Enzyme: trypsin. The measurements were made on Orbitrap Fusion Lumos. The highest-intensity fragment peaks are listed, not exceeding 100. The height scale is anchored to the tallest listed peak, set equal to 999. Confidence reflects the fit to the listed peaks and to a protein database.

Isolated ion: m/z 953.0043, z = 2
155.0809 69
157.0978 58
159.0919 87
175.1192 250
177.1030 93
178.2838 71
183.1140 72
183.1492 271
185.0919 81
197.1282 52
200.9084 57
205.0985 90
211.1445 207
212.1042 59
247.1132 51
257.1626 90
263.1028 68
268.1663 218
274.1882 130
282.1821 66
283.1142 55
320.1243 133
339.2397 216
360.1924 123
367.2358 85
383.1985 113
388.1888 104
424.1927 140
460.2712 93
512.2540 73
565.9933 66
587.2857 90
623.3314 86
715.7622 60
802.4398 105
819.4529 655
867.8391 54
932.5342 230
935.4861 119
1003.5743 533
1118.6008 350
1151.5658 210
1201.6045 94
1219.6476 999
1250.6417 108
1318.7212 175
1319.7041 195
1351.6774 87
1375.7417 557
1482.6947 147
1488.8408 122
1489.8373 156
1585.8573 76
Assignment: GFDPLGVTDALPVYWVR (confidence 0.99)
PTMs: none
Precursor mass error: +5.7 ppm
Cleavages seen: 13 of 16
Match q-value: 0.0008
Measured neutral mass: 1903.994 Da
Order not shown by the fragments: G1-F2, P4-L5, P12-V13
Annotation: 175.12: y1, 274.19: y2, 460.27: y3, 623.33: y4, 819.45: y6, 932.53: y7, 1003.57: y8, 1118.60: y9, 1219.65: y10, 1318.72: y11, 1375.74: y12, 205.10: b2, 320.12: b3, 587.29: b6, 257.16: y2-NH3, 512.25: b5-H2O, 177.10: a2, 157.10: int GV, 183.15: int PL-CO, 197.13: int PV, 211.14: int PL, 263.10: int FD, 268.17: int PLG, 282.18: int ALP, 360.19: int PVY, 367.24: int PLGV, 159.09: imm(W)